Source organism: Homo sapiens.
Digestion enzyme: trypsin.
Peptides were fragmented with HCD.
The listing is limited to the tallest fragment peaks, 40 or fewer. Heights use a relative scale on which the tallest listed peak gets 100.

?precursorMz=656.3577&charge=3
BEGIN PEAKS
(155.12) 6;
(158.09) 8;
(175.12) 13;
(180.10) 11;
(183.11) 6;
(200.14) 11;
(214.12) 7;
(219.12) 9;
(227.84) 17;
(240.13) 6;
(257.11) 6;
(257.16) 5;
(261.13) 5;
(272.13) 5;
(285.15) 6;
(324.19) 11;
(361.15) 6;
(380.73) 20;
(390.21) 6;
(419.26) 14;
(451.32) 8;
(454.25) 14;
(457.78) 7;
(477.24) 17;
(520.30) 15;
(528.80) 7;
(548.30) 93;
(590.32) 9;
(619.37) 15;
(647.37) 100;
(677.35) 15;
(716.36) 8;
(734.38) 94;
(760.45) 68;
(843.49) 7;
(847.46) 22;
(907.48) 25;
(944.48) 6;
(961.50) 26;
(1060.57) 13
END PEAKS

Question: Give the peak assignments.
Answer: y1-NH3 (158.09) | y1 (175.12) | internal VN (214.12) | internal LM[+15.9949] (261.13) | y3-NH3 (272.13) | internal NIG (285.15) | internal M[+15.9949]VN (361.15) | y4 (390.21) | b1 (419.26) | y5 (477.24) | a2 (520.30) | b2 (548.30) | y6 (590.32) | a3 (619.37) | b3 (647.37) | y7 (677.35) | y8-H2O (716.36) | y8 (734.38) | b4 (760.45) | b5-CH4SO (843.49) | y9 (847.46) | b5 (907.48) | y10-NH3 (944.48) | y10 (961.50) | y11 (1060.57)

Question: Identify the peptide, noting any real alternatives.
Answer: [+304.2071]-NEVLM[+15.9949]VNIGSLSTGGR
Estimated probability: 99%

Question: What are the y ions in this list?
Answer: y1, y4, y5, y6, y7, y8, y9, y10 and y11.

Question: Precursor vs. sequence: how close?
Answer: The calculated m/z comes out at 656.3565, for an error of +1.8 ppm.